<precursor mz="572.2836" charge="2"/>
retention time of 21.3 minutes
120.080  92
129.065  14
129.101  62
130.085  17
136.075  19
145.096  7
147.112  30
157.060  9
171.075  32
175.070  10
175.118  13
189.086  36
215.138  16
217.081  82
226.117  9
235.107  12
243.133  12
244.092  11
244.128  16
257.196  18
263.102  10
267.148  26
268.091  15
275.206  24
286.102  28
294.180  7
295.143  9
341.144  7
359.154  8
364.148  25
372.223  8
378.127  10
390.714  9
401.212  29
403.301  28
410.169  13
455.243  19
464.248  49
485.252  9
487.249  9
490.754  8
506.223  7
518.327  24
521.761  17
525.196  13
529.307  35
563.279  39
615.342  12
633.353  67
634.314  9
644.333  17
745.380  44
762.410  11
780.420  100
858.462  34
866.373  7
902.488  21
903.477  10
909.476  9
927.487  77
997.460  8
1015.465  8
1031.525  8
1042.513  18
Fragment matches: 120.080 imm. F, 129.101 y1-H2O+, 130.085 y1-NH3+, 147.112 y1+, 189.086 a2+, 217.081 b2+, 235.107 internal-DF-CO, 244.128 internal-DK, 257.196 y2-H2O+, 263.102 internal-DF, 267.148 internal-FF-CO, 275.206 y2+, 295.143 internal-FF, 359.154 internal-DDK, 364.148 b3+, 372.223 internal-DKK, 378.127 internal-FDD, 390.714 y6++, 403.301 y3+, 410.169 internal-DFF, 455.243 y7-H2O++, 464.248 y7++, 487.249 internal-DDKK, 506.223 internal-FDDK, 518.327 y4+, 521.761 y8++, 525.196 internal-DFFD, 563.279 precursor-H2O++, 615.342 y5-H2O+, 633.353 y5+, 762.410 y6-H2O+, 780.420 y6+, 909.476 y7-H2O+, 927.487 y7+, 997.460 b8+, 1042.513 y8+
Peptide candidates: {"TDFFDDKKK": 0.99}
Modifications: none
Elemental formula: C52H78N12O17
Share of listed intensity explained: 69%
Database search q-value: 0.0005
From protein: AAA ATPase, central domain protein (Fjoh_3059, A5FFF0)
Position in protein: 266-274
Order taken from the database: none

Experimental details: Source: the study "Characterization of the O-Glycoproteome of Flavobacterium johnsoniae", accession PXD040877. Sample origin: Flavobacterium johnsoniae UW101. Sample conditions: strain: UW101; material: soluble fraction; extract: SDS-PAGE gel bands, trypsin digest. Digestion was done with trypsin. The measurements were made on Orbitrap Fusion Lumos.